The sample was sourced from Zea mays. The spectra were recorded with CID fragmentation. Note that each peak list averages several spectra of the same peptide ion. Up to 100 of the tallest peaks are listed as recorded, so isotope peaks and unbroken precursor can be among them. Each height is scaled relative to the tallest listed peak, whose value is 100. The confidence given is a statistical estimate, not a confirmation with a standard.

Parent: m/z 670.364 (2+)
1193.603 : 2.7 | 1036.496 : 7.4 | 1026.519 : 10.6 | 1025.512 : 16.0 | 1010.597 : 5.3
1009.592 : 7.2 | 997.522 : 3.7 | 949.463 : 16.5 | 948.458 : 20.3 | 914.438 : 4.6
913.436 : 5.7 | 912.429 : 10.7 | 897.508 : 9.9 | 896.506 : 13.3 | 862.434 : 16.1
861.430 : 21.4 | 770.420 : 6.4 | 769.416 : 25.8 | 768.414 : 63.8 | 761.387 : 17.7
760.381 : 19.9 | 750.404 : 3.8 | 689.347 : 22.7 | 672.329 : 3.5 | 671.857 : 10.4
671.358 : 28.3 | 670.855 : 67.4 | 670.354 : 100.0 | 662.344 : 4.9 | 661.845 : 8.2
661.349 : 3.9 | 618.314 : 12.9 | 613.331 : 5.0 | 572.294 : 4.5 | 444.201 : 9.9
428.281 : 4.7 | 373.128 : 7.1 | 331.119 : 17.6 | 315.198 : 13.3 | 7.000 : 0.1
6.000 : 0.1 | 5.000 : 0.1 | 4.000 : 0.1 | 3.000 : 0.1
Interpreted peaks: 315.198 y3+; 428.281 y4+; 768.414 y8+; 896.506 y9+; 1009.592 y10+; 613.331 y12++; 331.119 b3+; 444.201 b4+; 572.294 b5+; 912.429 b9+; 1025.512 b10+; 1193.603 b12+; 750.404 y8-H2O+; 997.522 a10+; 661.349 precursor-H2O++; 661.845 precursor-NH3++; 670.354 precursor++; 662.344 precursor-NH3++ iso1; 670.855 precursor++ iso1; 671.358 precursor++ iso2; 671.857 precursor++ iso3; 769.416 y8+ iso1; 770.420 y8+ iso2; 897.508 y9+ iso1; 913.436 b9+ iso1; 914.438 b9+ iso2; 1010.597 y10+ iso1; 1026.519 b10+ iso1
Proposed peptides: {"NSELKPGGEIPAK": "secure, 99%"}
Modifications: none; Formula: C58H98N16O20; Calculated monoisotopic mass: 1338.7143 Da